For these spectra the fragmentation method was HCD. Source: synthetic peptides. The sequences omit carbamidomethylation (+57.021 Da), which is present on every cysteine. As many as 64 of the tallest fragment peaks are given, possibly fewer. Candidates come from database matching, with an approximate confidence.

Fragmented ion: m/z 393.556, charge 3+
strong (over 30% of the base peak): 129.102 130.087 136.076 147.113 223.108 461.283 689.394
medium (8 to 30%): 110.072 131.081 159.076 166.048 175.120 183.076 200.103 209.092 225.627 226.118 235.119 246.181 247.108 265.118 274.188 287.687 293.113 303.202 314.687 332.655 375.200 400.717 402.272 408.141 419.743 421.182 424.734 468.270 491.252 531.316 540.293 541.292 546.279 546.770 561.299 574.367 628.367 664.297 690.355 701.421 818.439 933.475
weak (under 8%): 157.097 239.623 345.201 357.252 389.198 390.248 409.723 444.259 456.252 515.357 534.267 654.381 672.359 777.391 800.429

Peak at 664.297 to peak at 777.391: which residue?
Taking the difference yields 113.094, in agreement with leucine or isoleucine (L/I), residue mass 113.084.

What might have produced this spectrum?
DKPHGEIVGVK
Reliability: 99%
Other contenders: none

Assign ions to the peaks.
y1 147.113, y2 246.181, y3 303.202, y4 402.272, y5 515.357, y7 701.421, y8^2 419.743, y9^2 468.270, b4^2 239.623, b6 664.297, b6^2 332.655, b7 777.391, b7^2 389.198, b9 933.475, y1-H2O 129.102, y1-NH3 130.087, b2-H2O 226.118, internal PHGE 421.182, internal PHGEI 534.267, H immonium 110.072

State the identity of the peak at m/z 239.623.
The ion observed at m/z 239.623 is b4^2. It represents the first 4 residues (DKPH), charge 2+.

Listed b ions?
b4, b6, b7 and b9.

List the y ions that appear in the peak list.
y1, y2, y3, y4, y5, y7, y8 and y9.